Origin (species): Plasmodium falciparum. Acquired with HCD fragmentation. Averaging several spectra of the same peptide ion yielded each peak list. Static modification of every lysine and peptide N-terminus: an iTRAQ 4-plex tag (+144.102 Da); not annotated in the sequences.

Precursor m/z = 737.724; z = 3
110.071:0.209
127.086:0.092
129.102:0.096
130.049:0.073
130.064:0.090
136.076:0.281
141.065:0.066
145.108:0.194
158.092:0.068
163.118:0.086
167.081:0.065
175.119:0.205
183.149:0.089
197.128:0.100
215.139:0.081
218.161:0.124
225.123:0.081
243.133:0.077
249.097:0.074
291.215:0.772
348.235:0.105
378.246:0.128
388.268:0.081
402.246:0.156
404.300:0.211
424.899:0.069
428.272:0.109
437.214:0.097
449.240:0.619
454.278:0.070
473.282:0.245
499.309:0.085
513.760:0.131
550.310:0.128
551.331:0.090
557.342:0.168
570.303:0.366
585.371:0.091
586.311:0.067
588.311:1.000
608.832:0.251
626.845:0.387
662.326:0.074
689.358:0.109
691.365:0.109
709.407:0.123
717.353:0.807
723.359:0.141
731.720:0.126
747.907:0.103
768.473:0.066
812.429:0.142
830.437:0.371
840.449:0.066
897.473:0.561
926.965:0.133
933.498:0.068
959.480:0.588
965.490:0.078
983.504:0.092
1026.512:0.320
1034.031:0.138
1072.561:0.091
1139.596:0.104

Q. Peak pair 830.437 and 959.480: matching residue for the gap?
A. The gap equals 129.043 and corresponds to glutamate (E), which has a residue mass of 129.043.

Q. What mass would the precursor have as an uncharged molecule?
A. That works out to 2210.150 Da: (m/z − 1.00728) × 3.

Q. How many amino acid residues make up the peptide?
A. 16 residues long.

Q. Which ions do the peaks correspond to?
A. 145.108 cleaved tag, 158.092 y1-NH3, 175.119 y1, 215.139 int(EL-CO), 218.161 a1, 225.123 int(EL-H2O), 243.133 int(EL), 437.214 y3, 449.240 y6^2, 473.282 b3, 513.760 y7^2, 570.303 y8^2, 588.311 b4, 626.845 y9^2, 689.358 a5, 691.365 y10^2, 709.407 y4, 717.353 b5, 731.720 prec-H2O^3, 747.907 y11^2, 812.429 y12^2, 830.437 b6, 840.449 y5, 897.473 y6, 926.965 y14^2, 959.480 b7, 983.504 y15^2, 1026.512 y7, 1072.561 b8, 1139.596 y8

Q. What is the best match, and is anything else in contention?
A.
1) TLNDELEIIEGMKFDR - firm